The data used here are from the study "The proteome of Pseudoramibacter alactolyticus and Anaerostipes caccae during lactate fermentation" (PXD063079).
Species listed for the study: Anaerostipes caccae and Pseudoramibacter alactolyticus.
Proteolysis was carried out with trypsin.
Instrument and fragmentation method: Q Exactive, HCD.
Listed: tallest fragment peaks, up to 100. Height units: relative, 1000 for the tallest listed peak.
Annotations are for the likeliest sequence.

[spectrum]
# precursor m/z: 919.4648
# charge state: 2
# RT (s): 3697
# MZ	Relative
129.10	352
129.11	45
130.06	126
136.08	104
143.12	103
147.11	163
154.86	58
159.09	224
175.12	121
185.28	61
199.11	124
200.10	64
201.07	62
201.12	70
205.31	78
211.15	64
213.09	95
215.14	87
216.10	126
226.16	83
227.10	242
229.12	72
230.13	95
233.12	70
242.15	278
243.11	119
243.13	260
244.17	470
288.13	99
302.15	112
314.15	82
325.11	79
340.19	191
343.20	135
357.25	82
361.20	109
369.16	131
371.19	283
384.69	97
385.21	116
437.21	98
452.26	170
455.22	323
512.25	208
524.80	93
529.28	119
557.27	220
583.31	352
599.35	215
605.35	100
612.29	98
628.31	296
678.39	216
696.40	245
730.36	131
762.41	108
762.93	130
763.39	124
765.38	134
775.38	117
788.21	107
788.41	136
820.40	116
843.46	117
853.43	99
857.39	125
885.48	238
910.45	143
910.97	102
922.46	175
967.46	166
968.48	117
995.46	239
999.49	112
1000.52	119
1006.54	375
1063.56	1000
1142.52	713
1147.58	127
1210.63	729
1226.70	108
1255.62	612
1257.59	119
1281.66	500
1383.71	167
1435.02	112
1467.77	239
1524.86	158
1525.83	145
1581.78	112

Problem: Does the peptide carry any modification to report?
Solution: No reportable modification.

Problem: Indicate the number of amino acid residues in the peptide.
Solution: The peptide has 16 residues.

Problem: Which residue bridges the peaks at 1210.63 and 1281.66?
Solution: Measured gap 71.03 versus residue mass 71.04: a match to alanine (A).

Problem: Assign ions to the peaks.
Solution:
y1-H2O: 129.10
immonium Y: 136.08
y1: 147.11
immonium W: 159.09
y2-H2O: 226.16
b3: 242.15
y2: 244.17
internal FGP: 302.15
a4: 343.20
y3: 357.25
b4: 371.19
a5: 529.28
b5: 557.27
y5: 599.35
b6: 628.31
y6: 762.41
b7: 775.38
p-H2O++: 910.45
y8: 1006.54
y9: 1063.56
y10: 1210.63
y11: 1281.66

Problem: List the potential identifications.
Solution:
1) AGLEWAFGPFYNQLPK, probability 0.99

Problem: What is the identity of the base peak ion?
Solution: The ion y9 gives the peak at m/z 1063.56; it corresponds to the last 9 residues (GPFYNQLPK), charge 1+.

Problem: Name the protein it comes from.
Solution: Glucose-6-phosphate isomerase (pgi, E6ME30, Pseudoramibacter alactolyticus), residues 87 to 102.

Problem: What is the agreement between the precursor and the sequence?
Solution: -2.6 ppm, based on a calculated m/z of 919.4672.

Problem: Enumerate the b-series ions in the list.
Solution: b3, b4, b5, b6 and b7.